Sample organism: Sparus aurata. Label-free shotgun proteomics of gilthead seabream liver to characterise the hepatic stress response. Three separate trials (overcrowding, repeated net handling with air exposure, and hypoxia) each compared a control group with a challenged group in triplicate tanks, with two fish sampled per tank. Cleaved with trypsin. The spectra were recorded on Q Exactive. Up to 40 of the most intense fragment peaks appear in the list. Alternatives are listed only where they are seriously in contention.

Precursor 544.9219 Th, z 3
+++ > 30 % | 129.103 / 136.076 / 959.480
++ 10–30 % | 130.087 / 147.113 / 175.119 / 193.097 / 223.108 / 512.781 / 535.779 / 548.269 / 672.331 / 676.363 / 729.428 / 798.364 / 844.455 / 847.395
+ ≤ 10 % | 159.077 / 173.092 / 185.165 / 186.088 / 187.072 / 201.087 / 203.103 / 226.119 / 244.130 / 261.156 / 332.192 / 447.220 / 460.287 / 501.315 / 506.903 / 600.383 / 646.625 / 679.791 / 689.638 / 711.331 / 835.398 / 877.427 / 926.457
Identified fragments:
129.103: y1-H2O
136.076: Y immonium
548.269: y5
798.364: y7
147.113: y1
130.087: y1-NH3
672.331: b7
711.331: y6
332.192: y3
447.220: y4
261.156: y2
835.398: b8
244.130: y2-NH3
Rank 1: KTGQAEGYSYTDANK [firm]
Mods: none; Molecular formula: C69H105N19O27; Theoretical neutral mass: 1631.7427 Da; Mass error: +0.7 ppm; Share of listed intensity explained: 50%; Measured neutral mass: 1631.744 Da